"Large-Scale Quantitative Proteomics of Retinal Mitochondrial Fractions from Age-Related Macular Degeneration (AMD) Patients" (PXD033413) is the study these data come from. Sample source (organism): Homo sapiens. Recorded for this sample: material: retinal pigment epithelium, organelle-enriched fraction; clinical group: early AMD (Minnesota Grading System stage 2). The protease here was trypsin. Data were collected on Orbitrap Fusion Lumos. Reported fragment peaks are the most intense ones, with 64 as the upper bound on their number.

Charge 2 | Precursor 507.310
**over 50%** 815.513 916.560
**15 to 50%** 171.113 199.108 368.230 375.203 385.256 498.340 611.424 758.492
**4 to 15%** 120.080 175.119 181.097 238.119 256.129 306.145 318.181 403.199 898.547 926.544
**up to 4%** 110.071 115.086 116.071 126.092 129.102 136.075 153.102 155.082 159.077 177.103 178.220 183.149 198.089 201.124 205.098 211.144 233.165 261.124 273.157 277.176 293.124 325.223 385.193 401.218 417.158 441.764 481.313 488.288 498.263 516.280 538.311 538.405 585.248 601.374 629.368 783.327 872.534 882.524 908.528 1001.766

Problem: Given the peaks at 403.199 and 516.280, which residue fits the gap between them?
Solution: The match is leucine or isoleucine (L/I): gap 113.081, residue mass 113.084.

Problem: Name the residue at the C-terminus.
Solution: Arginine, written R.

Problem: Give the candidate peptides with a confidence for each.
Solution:
- PTGFILPIR - 99%

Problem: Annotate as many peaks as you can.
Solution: 175.119 [y1], 385.256 [y3], 498.340 [y4], 611.424 [y5], 758.492 [y6], 815.513 [y7], 916.560 [y8], 199.108 [b2], 256.129 [b3], 403.199 [b4], 516.280 [b5], 629.368 [b6], 368.230 [y3-NH3], 481.313 [y4-NH3], 898.547 [y8-H2O], 181.097 [b2-H2O], 238.119 [b3-H2O], 171.113 [a2], 375.203 [a4], 488.288 [a5], 601.374 [a6], 159.077 [internal TG], 177.103 [internal GF-CO], 183.149 [internal LP-CO], 205.098 [internal GF], 211.144 [internal LP], 306.145 [internal TGF], 318.181 [internal GFI], 120.080 [imm. F]

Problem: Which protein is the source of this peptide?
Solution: C-1-tetrahydrofolate synthase, cytoplasmic (MTHFD1, P11586), residues 881 to 889.

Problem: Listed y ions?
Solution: y1, y3, y4, y5, y6, y7 and y8.

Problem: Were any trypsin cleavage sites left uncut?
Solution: Zero missed sites.